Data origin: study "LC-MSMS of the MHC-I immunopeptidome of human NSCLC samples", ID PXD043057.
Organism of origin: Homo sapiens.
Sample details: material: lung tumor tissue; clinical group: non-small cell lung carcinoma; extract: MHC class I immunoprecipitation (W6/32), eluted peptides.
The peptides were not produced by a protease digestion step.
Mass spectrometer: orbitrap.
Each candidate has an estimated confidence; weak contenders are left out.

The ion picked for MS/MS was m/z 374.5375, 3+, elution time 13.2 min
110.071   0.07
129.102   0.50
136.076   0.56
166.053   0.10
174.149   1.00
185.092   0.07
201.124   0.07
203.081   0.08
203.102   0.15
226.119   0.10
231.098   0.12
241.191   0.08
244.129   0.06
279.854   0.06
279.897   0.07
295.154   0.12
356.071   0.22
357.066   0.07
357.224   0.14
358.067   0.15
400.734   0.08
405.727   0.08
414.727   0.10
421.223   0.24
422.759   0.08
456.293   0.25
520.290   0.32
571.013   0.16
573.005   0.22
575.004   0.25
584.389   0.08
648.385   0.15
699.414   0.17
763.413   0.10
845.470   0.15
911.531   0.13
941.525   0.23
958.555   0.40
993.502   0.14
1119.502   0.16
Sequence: KTEDKVRVM[Oxidation]
Confidence in the match: good
Modifications: oxidation on M9 | Molecular formula: C46H84N14O16S | Calculated mass: 1120.5910 Da | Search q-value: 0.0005 | From protein: Caspase-4 (CASP4, P49662) | Taxon: Homo sapiens | Stretches of unproven order: T2-E3, R7-V8
Interpreted peaks:
| m/z | ion |
|---|---|
| 166.053 | y1 |
| 201.124 | y2-CH4SO |
| 357.224 | y3-CH4SO |
| 421.223 | y3 |
| 456.293 | y4-CH4SO |
| 520.290 | y4 |
| 584.389 | y5-CH4SO |
| 648.385 | y5 |
| 699.414 | y6-CH4SO |
| 763.413 | y6 |
| 993.502 | y8 |